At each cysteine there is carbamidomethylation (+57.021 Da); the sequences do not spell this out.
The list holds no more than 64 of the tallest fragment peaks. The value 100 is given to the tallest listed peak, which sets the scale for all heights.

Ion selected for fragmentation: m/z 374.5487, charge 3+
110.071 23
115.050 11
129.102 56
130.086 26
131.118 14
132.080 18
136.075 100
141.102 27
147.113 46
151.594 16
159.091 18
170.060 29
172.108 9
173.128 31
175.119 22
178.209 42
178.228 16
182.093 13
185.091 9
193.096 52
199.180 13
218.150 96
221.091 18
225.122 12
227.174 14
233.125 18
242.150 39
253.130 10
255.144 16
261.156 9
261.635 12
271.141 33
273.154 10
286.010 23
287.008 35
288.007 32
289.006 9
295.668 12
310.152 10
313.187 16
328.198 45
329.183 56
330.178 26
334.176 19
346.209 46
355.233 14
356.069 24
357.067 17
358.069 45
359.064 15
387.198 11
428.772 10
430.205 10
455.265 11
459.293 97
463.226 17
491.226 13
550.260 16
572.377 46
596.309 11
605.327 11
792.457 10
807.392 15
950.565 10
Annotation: 129.10 is y1-H2O+ | 130.09 is y1-NH3+ | 136.08 is imm. Y | 147.11 is y1+ | 218.15 is y2+ | 313.19 is int(LQA) | 328.20 is y3-H2O+ | 329.18 is y3-NH3+ | 330.18 is b2+ | 334.18 is int(GYI) | 346.21 is y3+ | 355.23 is int(ILQ) | 387.20 is b3+ | 459.29 is y4+ | 463.23 is int(K[+114.0429]GY) | 550.26 is b4+ | 572.38 is y5+ | 792.46 is y7+
Suggested sequence: SK[+114.0429]GYILQAK [high]
Elemental formula: C50H84N14O15
Share of listed intensity explained: 46%
Backbone bonds with an ion: 7 of 8
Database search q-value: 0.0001
Protein: Glutamate--cysteine ligase regulatory subunit (GCLM, P48507)
Organism: Homo sapiens

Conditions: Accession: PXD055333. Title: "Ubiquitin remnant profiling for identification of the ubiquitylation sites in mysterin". In terms of species, the sample is from Homo sapiens. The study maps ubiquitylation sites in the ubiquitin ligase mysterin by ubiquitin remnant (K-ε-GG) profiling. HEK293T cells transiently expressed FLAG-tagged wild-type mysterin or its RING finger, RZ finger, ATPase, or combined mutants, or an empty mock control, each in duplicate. Experimental condition: strain: HEK293T; material: cells; genotype: mysterin RING finger mutant (H4014N) overexpression; extract: K-ε-GG ubiquitin remnant peptide enrichment. The protease used was trypsin. Spectra from Orbitrap Fusion Lumos, fragmentation method HCD.